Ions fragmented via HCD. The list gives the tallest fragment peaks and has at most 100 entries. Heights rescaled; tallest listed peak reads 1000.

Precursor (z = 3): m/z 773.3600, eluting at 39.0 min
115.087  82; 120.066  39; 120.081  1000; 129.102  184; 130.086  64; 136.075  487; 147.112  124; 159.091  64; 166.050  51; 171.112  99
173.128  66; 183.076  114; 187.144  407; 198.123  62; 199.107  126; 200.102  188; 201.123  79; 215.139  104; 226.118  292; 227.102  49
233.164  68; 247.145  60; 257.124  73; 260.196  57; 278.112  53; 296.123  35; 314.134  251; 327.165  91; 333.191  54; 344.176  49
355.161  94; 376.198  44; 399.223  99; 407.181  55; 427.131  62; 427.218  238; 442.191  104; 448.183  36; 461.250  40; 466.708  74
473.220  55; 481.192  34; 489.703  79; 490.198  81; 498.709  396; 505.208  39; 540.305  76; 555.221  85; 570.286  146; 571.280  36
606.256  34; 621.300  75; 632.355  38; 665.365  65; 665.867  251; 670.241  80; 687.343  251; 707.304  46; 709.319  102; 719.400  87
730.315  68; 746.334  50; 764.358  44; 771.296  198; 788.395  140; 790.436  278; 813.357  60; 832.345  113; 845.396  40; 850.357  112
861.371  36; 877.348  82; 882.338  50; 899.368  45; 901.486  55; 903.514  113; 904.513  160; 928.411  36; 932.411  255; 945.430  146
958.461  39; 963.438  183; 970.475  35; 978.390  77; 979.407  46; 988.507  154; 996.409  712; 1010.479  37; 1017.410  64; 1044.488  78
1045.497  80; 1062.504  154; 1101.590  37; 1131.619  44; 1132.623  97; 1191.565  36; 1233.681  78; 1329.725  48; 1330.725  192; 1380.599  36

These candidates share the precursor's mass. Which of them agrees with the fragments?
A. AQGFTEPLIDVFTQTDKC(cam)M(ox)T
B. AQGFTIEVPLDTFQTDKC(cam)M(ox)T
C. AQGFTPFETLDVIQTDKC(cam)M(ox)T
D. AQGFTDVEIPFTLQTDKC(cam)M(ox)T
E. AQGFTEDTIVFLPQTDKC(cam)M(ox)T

E

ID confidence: 99%
Interpreted peaks:
| m/z | ion |
|---|---|
| 120.066 | y(1) +T |
| 427.131 | y(3) +C(cam)M(ox) |
| 555.221 | y(4) +K |
| 278.112 | y(4) 2+ |
| 670.241 | y(5) +D |
| 771.296 | y(6) +T |
| 899.368 | y(7) +Q |
| 996.409 | y(8) +P |
| 498.709 | y(8) 2+ |
| 200.102 | b(2) +AQ |
| 257.124 | b(3) +G |
| 850.357 | b(8) |
| 963.438 | b(9) +I |
| 1062.504 | b(10) +V |
| 606.256 | y(5)-CH4SO |
| 707.304 | y(6)-CH4SO |
| 882.338 | y(7)-NH3 |
| 932.411 | y(8)-CH4SO |
| 978.390 | y(8)-H2O |
| 466.708 | y(8)-CH4SO 2+ |
| 489.703 | y(8)-H2O 2+ |
| 490.198 | y(8)-NH3 2+ |
| 183.076 | b(2)-NH3 |
| 832.345 | b(8)-H2O |
| 945.430 | b(9)-H2O |
| 1044.488 | b(10)-H2O |
| 1045.497 | b(10)-NH3 |
| 1191.565 | b(11)-H2O |
| 327.165 | int. PQT |
| 442.191 | int. PQTD |
| 505.208 | int. TDKC(cam) |
| 570.286 | int. PQTDK |
| 730.315 | int. PQTDKC(cam) |
| 120.081 | imm(F) |